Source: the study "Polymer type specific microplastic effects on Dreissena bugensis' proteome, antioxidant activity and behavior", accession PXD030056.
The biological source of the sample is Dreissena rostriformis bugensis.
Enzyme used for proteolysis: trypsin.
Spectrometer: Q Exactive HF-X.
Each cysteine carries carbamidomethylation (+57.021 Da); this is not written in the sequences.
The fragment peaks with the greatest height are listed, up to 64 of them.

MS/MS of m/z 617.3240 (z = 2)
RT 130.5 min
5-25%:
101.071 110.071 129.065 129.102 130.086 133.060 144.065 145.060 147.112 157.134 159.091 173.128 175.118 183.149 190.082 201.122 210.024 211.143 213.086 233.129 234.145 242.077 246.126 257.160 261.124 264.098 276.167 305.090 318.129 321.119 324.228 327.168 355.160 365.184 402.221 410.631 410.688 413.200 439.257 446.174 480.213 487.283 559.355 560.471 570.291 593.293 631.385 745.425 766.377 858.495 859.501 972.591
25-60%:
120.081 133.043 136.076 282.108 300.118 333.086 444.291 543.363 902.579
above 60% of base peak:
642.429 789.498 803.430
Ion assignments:
y1 +K: 147.112
y2 +S: 234.145
y3 +M: 365.184
y4 +D: 480.213
y5 +I: 593.293
y7 +PI: 803.430
y7²⁺: 402.221
b1 +(+42.01)-T: 144.065
b3 +SS: 318.129
y1-H2O: 129.102
y1-NH3: 130.086
b2-H2O: 213.086
b3-H2O: 300.118
b4-H2O: 413.200
int LPI: 324.228
int PIID: 439.257
int PIIDM: 570.291
Match: (+42.01)-TSSLPIIDMSK
Reliability: 0.99
Formula: C53H92N12O19S
Error: +1.0 ppm
Matched intensity: 26%
Observed mass: 1232.633 Da